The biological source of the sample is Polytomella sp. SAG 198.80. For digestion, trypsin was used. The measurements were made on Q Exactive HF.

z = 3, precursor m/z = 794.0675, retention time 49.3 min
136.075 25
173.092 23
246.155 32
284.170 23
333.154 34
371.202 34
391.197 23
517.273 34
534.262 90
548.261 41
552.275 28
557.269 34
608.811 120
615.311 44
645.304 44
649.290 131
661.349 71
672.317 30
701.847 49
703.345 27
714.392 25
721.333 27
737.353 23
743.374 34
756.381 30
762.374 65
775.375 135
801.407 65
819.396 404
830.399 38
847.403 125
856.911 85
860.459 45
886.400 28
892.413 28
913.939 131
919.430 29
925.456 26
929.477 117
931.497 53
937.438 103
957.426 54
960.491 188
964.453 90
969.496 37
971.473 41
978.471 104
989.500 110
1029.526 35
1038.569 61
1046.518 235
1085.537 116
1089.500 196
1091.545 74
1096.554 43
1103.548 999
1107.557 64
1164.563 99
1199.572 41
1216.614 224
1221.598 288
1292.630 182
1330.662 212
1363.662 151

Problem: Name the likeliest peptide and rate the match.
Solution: AEGFQLQYLNIGGGLGIDYSHK
How sure: very strong, 99%

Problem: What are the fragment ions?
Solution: 136.075 is immonium Y, 173.092 is a2, 284.170 is y2, 333.154 is int. GFQ, 371.202 is y3, 391.197 is int. YLN, 517.273 is int. FQLQ, 534.262 is y4, 552.275 is y11(2+), 608.811 is y12(2+), 649.290 is y5, 762.374 is y6, 819.396 is y7, 919.430 is b8-18, 937.438 is b8, 989.500 is y9, 1046.518 is y10, 1085.537 is y11-18, 1103.548 is y11, 1164.563 is b10, 1330.662 is y13

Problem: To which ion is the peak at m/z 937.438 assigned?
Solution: The ion b8 gives the peak at m/z 937.438; it corresponds to the first 8 residues (AEGFQLQY), charge 1+.